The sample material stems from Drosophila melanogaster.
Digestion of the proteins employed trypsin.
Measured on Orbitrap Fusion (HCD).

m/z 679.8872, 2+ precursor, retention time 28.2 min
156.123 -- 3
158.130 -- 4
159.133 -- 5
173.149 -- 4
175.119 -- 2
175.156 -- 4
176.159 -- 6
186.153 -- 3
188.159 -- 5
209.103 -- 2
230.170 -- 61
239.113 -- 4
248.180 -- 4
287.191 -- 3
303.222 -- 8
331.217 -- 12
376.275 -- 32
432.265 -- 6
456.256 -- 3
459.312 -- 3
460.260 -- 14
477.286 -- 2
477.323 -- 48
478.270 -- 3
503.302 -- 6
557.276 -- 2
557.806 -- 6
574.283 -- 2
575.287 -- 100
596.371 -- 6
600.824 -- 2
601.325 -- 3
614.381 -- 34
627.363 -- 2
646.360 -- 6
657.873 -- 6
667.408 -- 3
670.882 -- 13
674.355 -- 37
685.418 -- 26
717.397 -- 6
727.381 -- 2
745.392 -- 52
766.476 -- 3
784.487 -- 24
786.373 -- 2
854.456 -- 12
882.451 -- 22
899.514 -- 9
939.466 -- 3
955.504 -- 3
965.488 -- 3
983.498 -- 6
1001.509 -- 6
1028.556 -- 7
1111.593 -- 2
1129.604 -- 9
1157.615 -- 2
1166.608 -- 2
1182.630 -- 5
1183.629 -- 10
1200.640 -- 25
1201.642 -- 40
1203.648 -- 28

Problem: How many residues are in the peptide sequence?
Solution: 8 residues.

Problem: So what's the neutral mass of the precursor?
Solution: Neutral mass: 1357.760 Da; formula: (m/z − 1.00728) × 2.

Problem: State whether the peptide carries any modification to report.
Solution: Yes, namely a TMT 6/10/11-plex tag on the N-terminus and a TMT 6/10/11-plex tag on K8.

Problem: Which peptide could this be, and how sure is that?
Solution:
1. [TMT6plex]-TEDVAHTK[TMT6plex] (confidence 0.99)

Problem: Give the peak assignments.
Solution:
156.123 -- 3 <unknown>
158.130 -- 4 <unknown>
159.133 -- 5 <unknown>
173.149 -- 4 <unknown>
175.119 -- 2 <unknown>
175.156 -- 4 <unknown>
176.159 -- 6 <unknown>
186.153 -- 3 <unknown>
188.159 -- 5 <unknown>
209.103 -- 2 <internal-AH>
230.170 -- 61 <whole tag>
239.113 -- 4 <internal-HT>
248.180 -- 4 <unknown>
287.191 -- 3 <unknown>
303.222 -- 8 <a1>
331.217 -- 12 <b1>
376.275 -- 32 <y1>
432.265 -- 6 <a2>
456.256 -- 3 <unknown>
459.312 -- 3 <y2-H2O>
460.260 -- 14 <b2>
477.286 -- 2 <unknown>
477.323 -- 48 <y2>
478.270 -- 3 <unknown>
503.302 -- 6 <unknown>
557.276 -- 2 <b3-H2O>
557.806 -- 6 <unknown>
574.283 -- 2 <unknown>
575.287 -- 100 <b3>
596.371 -- 6 <y3-H2O>
600.824 -- 2 <unknown>
601.325 -- 3 <unknown>
614.381 -- 34 <y3>
627.363 -- 2 <unknown>
646.360 -- 6 <a4>
657.873 -- 6 <unknown>
667.408 -- 3 <y4-H2O>
670.882 -- 13 <parent-H2O 2+>
674.355 -- 37 <b4>
685.418 -- 26 <y4>
717.397 -- 6 <a5>
727.381 -- 2 <b5-H2O>
745.392 -- 52 <b5>
766.476 -- 3 <y5-H2O>
784.487 -- 24 <y5>
786.373 -- 2 <unknown>
854.456 -- 12 <a6>
882.451 -- 22 <b6>
899.514 -- 9 <y6>
939.466 -- 3 <unknown>
955.504 -- 3 <a7>
965.488 -- 3 <b7-H2O>
983.498 -- 6 <b7>
1001.509 -- 6 <unknown>
1028.556 -- 7 <y7>
1111.593 -- 2 <unknown>
1129.604 -- 9 <unknown>
1157.615 -- 2 <unknown>
1166.608 -- 2 <unknown>
1182.630 -- 5 <unknown>
1183.629 -- 10 <unknown>
1200.640 -- 25 <unknown>
1201.642 -- 40 <unknown>
1203.648 -- 28 <unknown>